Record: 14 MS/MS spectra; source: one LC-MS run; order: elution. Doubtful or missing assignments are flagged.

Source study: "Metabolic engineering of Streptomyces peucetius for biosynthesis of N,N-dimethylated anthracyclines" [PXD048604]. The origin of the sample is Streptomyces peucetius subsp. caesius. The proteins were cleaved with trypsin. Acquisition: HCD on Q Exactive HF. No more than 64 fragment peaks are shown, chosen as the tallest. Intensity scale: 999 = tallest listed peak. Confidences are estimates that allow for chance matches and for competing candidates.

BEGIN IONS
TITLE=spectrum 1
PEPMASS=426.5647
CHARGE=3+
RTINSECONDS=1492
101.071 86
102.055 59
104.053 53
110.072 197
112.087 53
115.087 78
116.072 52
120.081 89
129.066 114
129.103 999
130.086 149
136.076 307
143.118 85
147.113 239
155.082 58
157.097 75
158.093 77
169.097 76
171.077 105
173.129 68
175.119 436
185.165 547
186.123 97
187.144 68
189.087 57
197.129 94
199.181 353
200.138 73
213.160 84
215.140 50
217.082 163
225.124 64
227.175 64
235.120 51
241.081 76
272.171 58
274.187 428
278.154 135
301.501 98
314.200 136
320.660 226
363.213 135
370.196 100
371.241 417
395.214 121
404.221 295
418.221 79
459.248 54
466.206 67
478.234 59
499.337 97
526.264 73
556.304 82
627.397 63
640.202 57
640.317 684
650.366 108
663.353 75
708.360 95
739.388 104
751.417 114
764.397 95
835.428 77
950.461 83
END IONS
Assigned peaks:
y1 147.113
y2 278.154
y4 478.234
y5 663.353
y6 764.397
y7 835.428
y7^2 418.221
y8 950.461
y9^2 526.264
b2 227.175
y1-18 129.103
y1-17 130.086
a2 199.181
Imm-E 102.055
Imm-M 104.053
Top hit: IITDATK[+57.0215]AEMK
Posterior probability: 75%
Observed mass: 1276.672 Da

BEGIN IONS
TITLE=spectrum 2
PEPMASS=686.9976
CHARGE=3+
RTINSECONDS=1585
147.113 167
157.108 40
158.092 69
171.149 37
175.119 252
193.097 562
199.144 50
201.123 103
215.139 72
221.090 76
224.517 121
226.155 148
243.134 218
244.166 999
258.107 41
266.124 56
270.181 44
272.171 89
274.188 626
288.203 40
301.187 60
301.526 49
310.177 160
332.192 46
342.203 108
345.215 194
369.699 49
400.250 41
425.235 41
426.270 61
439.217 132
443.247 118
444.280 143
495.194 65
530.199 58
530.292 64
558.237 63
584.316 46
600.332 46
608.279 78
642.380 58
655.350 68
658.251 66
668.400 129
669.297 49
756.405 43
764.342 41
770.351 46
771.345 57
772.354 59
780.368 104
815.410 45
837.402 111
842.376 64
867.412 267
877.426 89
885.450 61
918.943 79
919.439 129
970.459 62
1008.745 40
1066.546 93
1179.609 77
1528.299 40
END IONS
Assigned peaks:
y1 147.113
y2 310.177
y3 439.217
y5 669.297
y6 770.351
y7 867.412
y9 1066.546
y10 1179.609
y15^2 837.402
y16^2 918.943
b2 221.090
a2 193.097
internal PTTEE 558.237
y16^2 13C 919.439
Top hit: GYYGGDHQIAKPTTEEYK selected as M+2
Posterior probability: 99%
Elemental formula: C92H133N23O31
Observed mass: 2057.971 Da (M+2 peak)

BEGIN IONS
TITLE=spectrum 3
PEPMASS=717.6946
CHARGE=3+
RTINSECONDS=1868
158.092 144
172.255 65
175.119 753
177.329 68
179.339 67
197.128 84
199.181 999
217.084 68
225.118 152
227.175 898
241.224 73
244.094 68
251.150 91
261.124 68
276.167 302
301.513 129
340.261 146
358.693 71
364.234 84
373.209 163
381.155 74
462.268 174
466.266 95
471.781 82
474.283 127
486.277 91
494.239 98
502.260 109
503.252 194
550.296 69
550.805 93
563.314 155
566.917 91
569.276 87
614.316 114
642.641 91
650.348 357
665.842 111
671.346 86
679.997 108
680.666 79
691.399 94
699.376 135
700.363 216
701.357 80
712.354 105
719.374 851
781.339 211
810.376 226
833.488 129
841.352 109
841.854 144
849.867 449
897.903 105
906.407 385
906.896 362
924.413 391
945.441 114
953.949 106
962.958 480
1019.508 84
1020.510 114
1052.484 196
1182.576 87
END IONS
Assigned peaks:
y1 175.119
y4 462.268
y5 563.314
y6 650.348
y7 810.376
y8 924.413
y9 1052.484
y13^2 781.339
y14^2 849.867
y15^2 906.407
y16^2 962.958
y17^2 1019.508
y17^3 679.997
b2 227.175
b3 340.261
b7 833.488
b9^2 550.296
b11^2 671.346
y1-17 158.092
y14-17^2 841.352
y15-17^2 897.903
y16-18^2 953.949
a2 199.181
internal AD[+57.0215] 244.094
internal LH 251.150
internal ILH 364.234
internal HAD[+57.0215] 381.155
internal LHAD[+57.0215] 494.239
y14-17^2 13C 841.854
Top hit: LLILHAD[+57.0215]HEQNC[+57.0215]STSTVR
Posterior probability: 50%
Runners-up: LLILH[+57.0215]ADHEQNC[+57.0215]STSTVR (confidence 15%); LLILHADH[+57.0215]EQNC[+57.0215]STSTVR (confidence 5%)
The site of the modification is ambiguous.
Observed mass: 2150.062 Da

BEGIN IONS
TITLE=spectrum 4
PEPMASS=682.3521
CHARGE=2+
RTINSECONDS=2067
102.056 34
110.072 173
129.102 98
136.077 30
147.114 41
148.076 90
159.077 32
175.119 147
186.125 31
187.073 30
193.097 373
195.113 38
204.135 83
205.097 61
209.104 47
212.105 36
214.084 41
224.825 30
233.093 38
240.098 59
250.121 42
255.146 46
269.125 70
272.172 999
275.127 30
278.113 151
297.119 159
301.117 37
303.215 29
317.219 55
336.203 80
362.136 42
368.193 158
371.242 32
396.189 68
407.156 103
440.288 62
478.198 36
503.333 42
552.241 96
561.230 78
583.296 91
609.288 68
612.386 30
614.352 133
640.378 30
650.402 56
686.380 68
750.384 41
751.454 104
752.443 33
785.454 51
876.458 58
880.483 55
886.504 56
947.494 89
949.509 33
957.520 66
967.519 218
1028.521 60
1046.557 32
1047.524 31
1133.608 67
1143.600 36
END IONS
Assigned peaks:
y1 175.119
y2 272.172
y6 686.380
y7 785.454
y8 886.504
y9 957.520
y11 1143.600
b2 278.113
b3 407.156
b4 478.198
y2-17 255.146
b5-18 561.230
a1 193.097
a2 250.121
internal GE-28 159.077
internal GE 187.073
Imm-E 102.056
Imm-Y 136.077
Top hit: [+57.0215]-YGEATVTVVDPR
Posterior probability: 85%
Elemental formula: C59H94N16O21
Observed mass: 1362.690 Da

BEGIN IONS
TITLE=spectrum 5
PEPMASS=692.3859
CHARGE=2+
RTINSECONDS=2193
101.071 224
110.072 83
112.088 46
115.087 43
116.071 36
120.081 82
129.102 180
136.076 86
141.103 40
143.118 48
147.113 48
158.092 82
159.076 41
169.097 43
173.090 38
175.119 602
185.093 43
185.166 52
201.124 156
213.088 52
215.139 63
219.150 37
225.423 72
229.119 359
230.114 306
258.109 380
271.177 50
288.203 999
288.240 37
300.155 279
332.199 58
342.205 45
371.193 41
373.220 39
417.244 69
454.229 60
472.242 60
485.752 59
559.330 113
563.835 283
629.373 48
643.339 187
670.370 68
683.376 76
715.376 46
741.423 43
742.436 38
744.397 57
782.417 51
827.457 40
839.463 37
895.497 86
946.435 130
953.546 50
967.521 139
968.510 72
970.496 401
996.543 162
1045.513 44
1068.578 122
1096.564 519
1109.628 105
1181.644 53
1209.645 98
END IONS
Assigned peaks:
y1 175.119
y2 288.203
y3 417.244
y5 643.339
y9^2 563.835
b2 258.109
b3 371.193
b4 472.242
b6 741.423
b8 967.521
b9 1096.564
b10 1209.645
y1-17 158.092
y2-17 271.177
y6-17 782.417
y7-17 895.497
y8-17 996.543
y9-17 1109.628
b4-18 454.229
a1 101.071
a2 230.114
precursor-18^2 683.376
internal LT 215.139
Imm-R-17 112.088
Top hit: [+57.0215]-AELTIRPEEIR
Posterior probability: 60%
Runners-up: AE[+57.0215]LTIRPEEIR (confidence 10%)
The site of the modification is ambiguous.
Observed mass: 1382.757 Da

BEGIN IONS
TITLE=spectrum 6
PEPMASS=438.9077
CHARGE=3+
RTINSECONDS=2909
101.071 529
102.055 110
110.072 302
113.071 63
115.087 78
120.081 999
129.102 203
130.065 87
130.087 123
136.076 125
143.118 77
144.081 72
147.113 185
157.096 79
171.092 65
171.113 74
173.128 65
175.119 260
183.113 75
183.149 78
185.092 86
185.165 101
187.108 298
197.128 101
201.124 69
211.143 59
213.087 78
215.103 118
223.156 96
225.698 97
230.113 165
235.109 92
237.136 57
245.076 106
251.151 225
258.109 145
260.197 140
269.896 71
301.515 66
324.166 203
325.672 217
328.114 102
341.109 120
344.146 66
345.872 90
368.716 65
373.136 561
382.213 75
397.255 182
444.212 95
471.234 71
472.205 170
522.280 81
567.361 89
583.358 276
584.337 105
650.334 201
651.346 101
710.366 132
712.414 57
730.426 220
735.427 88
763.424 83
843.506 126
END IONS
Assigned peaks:
y1 147.113
y2 260.197
y3 397.255
y5 583.358
y6 730.426
y7 843.506
b2 258.109
b3 373.136
b4 472.205
y1-18 129.102
y1-17 130.087
y6-18 712.414
a1 101.071
a2 230.113
a4 444.212
internal SV 187.108
internal DV 215.103
internal HL-28 223.156
internal FS 235.109
internal VH 237.136
internal ED 245.076
internal HL 251.151
internal SVH 324.166
internal EDV 344.146
internal FSVH 471.234
Imm-E 102.055
Imm-H 110.072
Imm-F 120.081
Top hit: [+57.0215]-AEDVLFSVHLK
Posterior probability: 70%
Observed mass: 1313.701 Da

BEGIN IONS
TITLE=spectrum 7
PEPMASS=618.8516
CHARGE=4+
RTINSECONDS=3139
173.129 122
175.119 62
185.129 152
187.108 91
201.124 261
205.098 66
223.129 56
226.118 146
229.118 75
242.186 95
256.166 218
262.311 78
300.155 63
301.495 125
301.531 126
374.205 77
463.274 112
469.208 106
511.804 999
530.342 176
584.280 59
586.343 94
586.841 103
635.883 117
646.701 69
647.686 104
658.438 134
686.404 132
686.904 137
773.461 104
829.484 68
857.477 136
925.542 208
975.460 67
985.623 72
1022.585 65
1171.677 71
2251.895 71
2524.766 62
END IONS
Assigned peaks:
y5 530.342
y6 658.438
y7 773.461
y9 985.623
y11 1171.677
y11^2 586.343
y12^2 635.883
y13^2 686.404
y17^2 857.477
b2 185.129
b3 256.166
internal ADL 300.155
internal LYP 374.205
y11^2 13C 586.841
y13^2 13C 686.904
Top hit: LAALYPEGGEVTVADLVDKGAVRK selected as M+1
Posterior probability: 90%
Elemental formula: C110H183N29O35
Observed mass: 2471.377 Da (M+1 peak)

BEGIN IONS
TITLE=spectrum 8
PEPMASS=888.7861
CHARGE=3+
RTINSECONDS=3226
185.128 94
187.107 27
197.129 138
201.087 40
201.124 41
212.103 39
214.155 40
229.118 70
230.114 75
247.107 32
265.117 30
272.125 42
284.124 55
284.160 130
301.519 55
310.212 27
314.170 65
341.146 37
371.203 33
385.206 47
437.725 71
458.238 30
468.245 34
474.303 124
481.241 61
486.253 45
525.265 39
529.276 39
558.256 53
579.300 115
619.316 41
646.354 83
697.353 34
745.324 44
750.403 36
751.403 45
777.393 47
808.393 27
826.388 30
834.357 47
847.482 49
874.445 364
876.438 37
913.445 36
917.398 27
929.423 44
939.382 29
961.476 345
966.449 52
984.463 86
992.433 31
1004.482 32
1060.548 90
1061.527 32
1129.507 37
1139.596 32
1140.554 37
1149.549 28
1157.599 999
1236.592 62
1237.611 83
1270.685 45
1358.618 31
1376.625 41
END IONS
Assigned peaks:
y4 474.303
y6 646.354
y7 777.393
y8 874.445
y8^2 437.725
y9 961.476
y9^2 481.241
y10 1060.548
y11 1157.599
y11^2 579.300
y12 1270.685
y14^2 750.403
b2 185.128
b3 314.170
b4 385.206
b5 486.253
b10 929.423
y11-18 1139.596
b5-18 468.245
b6-18 525.265
internal VS 187.107
internal PV 197.129
internal AE 201.087
internal VT 201.124
internal TQ-18 212.103
internal TQ 230.114
internal YT-18 247.107
internal YT 265.117
internal AEA 272.125
internal PVS 284.160
internal LPV 310.212
Top hit: LAEATGP[+15.9949]GESAYTQLPVSPMGDVVTR selected as M+2
Posterior probability: 90%
Elemental formula: C114H184N30O41S
Observed mass: 2663.336 Da (M+2 peak)

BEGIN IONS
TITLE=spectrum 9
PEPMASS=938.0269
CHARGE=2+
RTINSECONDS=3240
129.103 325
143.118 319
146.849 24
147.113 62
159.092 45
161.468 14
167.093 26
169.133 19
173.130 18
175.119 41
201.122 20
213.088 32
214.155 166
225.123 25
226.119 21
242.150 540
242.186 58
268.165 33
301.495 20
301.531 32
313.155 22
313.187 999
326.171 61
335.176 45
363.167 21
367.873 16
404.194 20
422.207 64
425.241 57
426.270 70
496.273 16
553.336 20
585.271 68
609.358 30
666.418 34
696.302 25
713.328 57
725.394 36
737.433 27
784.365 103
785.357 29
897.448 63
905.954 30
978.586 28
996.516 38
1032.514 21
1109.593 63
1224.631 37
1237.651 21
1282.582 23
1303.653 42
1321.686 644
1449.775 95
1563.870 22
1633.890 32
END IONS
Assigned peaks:
y1 147.113
y3 335.176
y4 422.207
y5 585.271
y6 713.328
y7 784.365
y8 897.448
y9 996.516
y10 1109.593
y11 1224.631
y12 1321.686
y13 1449.775
y13^2 725.394
y15 1633.890
b2 242.150
b3 313.187
b4 426.270
b9 978.586
y1-18 129.103
y4-18 404.194
y6-17 696.302
a1 143.118
a2 214.155
internal PD 213.088
internal LK 242.186
internal PDL 326.171
internal AQY 363.167
internal PDLV 425.241
internal PDLVIA 609.358
Top hit: [+57.0215]-IAALKPDLVIAQYSGMK
Posterior probability: 75%
Observed mass: 1874.039 Da

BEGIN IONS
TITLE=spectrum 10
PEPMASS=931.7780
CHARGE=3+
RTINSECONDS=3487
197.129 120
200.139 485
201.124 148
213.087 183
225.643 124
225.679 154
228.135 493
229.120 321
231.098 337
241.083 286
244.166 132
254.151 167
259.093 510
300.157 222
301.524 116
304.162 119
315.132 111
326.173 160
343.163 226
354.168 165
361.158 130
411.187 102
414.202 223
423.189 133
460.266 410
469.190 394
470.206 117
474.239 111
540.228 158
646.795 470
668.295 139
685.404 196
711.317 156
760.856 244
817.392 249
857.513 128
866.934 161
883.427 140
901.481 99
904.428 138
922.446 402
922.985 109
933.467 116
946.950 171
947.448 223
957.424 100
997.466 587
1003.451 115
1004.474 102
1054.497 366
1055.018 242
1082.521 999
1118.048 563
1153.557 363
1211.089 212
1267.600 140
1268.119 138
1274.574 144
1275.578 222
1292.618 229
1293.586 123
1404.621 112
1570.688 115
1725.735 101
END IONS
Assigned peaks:
y2 304.162
y3 460.266
y7 922.446
y11^2 646.795
y12^2 711.317
y13^2 760.856
y14^2 817.392
y15^2 866.934
y16^2 946.950
y17^2 997.466
y19^2 1082.521
y20^2 1118.048
y21^2 1153.557
y22^2 1211.089
y23^2 1267.600
b2 259.093
y7-18 904.428
y11-18 1274.574
y11-17 1275.578
y12-17 1404.621
b2-18 241.083
b3-18 354.168
b4-18 469.190
b5-18 540.228
b7-18 668.295
a2 231.098
internal LD-28 201.124
internal LD 229.120
internal LDA 300.157
internal DAAG 315.132
internal VEP 326.173
internal TC[+57.0215]V 361.158
internal LTC[+57.0215]V 474.239
y16^2 13C 947.448
Top hit: EELDAAGLTC[+57.0215]VLVEPGTDFEADRER selected as M+1
Posterior probability: 99%
Elemental formula: C117H186N32O45S
Observed mass: 2792.312 Da (M+1 peak)

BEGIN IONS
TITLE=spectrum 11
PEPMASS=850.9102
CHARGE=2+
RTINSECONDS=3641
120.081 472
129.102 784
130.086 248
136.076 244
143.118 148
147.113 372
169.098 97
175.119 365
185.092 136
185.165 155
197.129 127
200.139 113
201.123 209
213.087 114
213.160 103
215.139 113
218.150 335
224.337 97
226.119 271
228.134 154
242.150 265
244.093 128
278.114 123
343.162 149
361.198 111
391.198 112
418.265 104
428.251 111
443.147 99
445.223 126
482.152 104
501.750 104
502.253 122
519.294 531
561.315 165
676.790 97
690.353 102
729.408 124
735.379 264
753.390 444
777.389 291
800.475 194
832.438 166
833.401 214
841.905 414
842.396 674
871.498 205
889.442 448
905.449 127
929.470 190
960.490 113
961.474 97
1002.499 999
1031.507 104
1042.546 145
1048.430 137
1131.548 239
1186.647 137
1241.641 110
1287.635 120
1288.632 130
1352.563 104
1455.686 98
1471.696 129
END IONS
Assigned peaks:
y1 147.113
y2 218.150
y4 418.265
y9 929.470
y10 1042.546
y12 1241.641
y14 1471.696
y1-18 129.102
y1-17 130.086
y2-18 200.139
y2-17 201.123
b2-17 213.087
b4-17 443.147
b10-17 1048.430
b13-18 1352.563
precursor-18^2 841.905
precursor-17^2 842.396
Imm-F 120.081
Top hit: QTDDAQLAEAFASLAK with a sodium ion in place of a proton (+21.982 Da) (unlocalised)
Posterior probability: 40%
Observed mass: 1699.806 Da

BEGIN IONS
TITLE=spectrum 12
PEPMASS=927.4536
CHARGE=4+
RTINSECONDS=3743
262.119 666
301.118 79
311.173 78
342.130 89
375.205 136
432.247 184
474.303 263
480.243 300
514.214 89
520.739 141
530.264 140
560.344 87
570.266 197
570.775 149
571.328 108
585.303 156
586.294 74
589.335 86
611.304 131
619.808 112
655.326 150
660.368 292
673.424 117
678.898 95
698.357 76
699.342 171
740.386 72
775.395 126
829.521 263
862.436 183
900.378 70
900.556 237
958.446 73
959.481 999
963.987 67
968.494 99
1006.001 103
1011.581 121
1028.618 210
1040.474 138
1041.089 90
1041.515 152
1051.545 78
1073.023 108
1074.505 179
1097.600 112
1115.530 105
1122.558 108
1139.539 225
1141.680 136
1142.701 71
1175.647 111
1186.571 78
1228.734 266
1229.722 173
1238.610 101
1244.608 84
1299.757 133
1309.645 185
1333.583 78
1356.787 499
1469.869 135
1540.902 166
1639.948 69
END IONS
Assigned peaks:
y4 474.303
y5 589.335
y6 660.368
y7 775.395
y8 862.436
y9 959.481
y9^2 480.243
y10 1074.505
y12 1244.608
y19^2 963.987
y21^2 1073.023
y26^2 1309.645
b2 262.119
b3 375.205
b5 571.328
y11-18^2 585.303
internal PVSDD 514.214
internal PFGLD 530.264
Top hit: FNLPVSDDSLADSSLAM[+15.9949]GGRPAPFGLDPSDADTVVR selected as M+1
Posterior probability: 90%
Elemental formula: C159H249N43O57S
Observed mass: 3705.785 Da (M+1 peak)

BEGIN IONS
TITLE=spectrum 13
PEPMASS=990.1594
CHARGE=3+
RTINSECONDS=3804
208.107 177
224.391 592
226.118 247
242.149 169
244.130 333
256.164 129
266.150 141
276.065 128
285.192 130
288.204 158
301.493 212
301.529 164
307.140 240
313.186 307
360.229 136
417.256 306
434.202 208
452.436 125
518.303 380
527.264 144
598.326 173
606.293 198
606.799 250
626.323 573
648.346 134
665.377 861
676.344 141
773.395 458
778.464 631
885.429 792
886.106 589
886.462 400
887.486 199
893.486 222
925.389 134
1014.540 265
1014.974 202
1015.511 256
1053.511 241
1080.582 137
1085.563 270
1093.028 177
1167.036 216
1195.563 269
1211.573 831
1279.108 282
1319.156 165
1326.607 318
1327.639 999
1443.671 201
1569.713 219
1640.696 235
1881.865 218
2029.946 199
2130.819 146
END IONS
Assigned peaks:
y3 360.229
y4 417.256
y5 518.303
y6 665.377
y7 778.464
y8 893.486
y9 1053.511
y9^2 527.264
y11 1211.573
y11^2 606.293
y12 1326.607
y14 1569.713
y17 1881.865
y18^2 1014.974
y20^2 1093.028
y24^2 1279.108
y25^2 1327.639
y25^3 885.429
b3 313.186
b11 1085.563
y6-17 648.346
a3 285.192
internal QP 226.118
internal LQ 242.149
internal PPA 266.150
internal C[+57.0215]D 276.065
y11^2 13C 606.799
Top hit: LAQPPAGFGVFLQANEDGTC[+57.0215]DIFTGGRK selected as M+2
Posterior probability: 99%
Elemental formula: C131H200N36O41S
Observed mass: 2967.456 Da (M+2 peak)

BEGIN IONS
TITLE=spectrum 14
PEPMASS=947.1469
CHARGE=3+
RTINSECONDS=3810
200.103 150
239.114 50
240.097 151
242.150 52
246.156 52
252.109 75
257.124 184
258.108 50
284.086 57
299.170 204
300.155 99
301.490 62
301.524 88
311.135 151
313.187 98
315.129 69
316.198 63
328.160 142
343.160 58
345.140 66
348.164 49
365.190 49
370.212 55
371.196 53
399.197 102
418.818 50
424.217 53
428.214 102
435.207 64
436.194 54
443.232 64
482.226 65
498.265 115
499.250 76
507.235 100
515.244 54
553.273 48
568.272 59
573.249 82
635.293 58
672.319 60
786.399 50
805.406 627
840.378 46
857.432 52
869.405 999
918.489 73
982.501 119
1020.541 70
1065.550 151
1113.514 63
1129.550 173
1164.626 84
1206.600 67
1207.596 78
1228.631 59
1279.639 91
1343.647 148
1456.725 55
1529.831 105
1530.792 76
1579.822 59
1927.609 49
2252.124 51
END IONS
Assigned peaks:
y3 436.194
y4 507.235
y5 635.293
y7 869.405
y7^2 435.207
y8 982.501
y9 1129.550
y10 1228.631
y11 1343.647
y11^2 672.319
y12 1456.725
y13^2 786.399
y15^2 857.432
y23^2 1206.600
b3 299.170
b5 498.265
y7-64 805.406
y8-64 918.489
y10-64 1164.626
b11-18 1020.541
internal AAG 200.103
internal AGI 242.150
internal DAA 258.108
internal ALD 300.155
internal QAL 313.187
internal DAAG 315.129
internal AQQ 328.160
internal SAAD 345.140
internal AQQA 399.197
internal QALD 428.214
Top hit: VAQQALDAAGISAADLDVFIPHQANM[+15.9949]R selected as M+1
Posterior probability: 75%
Runners-up: VAQQ[+0.9840]ALDAAGISAADLDVFIPHQANM[+15.9949]R (confidence 10%); VAQ[+0.9840]QALDAAGISAADLDVFIPHQANM[+15.9949]R (confidence 10%)
A deamidated peptide is hard to tell from a heavier isotope of the unmodified one.
Observed mass: 2838.419 Da (M+1 peak)